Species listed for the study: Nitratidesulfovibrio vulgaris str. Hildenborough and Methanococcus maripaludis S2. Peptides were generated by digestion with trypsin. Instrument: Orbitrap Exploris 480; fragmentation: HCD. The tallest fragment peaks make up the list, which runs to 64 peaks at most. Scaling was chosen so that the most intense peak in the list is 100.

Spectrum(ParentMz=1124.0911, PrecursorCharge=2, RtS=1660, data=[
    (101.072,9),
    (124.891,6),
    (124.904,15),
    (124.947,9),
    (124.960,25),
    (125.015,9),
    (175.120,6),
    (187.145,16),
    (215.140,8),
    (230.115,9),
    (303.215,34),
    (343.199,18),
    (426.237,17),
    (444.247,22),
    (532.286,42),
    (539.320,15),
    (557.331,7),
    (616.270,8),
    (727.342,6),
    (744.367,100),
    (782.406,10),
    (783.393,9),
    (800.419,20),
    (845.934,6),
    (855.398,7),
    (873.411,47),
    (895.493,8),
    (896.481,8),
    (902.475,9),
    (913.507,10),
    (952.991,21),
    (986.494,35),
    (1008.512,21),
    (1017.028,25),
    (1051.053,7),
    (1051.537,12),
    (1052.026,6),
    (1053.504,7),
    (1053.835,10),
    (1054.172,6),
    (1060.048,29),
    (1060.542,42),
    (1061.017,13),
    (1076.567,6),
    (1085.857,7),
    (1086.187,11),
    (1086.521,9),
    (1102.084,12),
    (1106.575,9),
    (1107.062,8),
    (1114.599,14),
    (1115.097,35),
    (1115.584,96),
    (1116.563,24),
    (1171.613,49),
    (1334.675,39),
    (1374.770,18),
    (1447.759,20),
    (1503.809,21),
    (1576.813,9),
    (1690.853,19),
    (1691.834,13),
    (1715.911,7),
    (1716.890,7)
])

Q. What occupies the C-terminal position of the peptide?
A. Lysine, symbol K.

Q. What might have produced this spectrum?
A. TIQTLNELYGKIEPDNDRK [very high]

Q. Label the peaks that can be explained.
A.
y6 744.367
precursor-NH3++ 1115.584
y10 1171.613
y7 873.411
y4 532.286
y11 1334.675
y8 986.494
precursor-H2O++ 1115.097
y2 303.215
y17++ 1017.028
b10-NH3 1116.563
b4 444.247
b13 1503.809
y16++ 952.991
y17-NH3++ 1008.512
y12 1447.759
b7 800.419
y14 1690.853
b12 1374.770
b3 343.199
b4-H2O 426.237
a2 187.145
b5-H2O 539.320
y9 1114.599
b7-H2O 782.406
b8 913.507
immonium Q 101.072
y15++ 902.475
y13 1576.813
b7-NH3 783.393
internal-QT 230.115
b8-NH3 896.481
b2 215.140
b8-H2O 895.493
b15 1715.911
b5 557.331
y7-H2O 855.398
y14++ 845.934
b9 1076.567
y6-NH3 727.342

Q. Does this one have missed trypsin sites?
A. 2, located after K11 and R18.

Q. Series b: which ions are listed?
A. b2, b3, b4, b5, b7, b8, b9, b12, b13 and b15.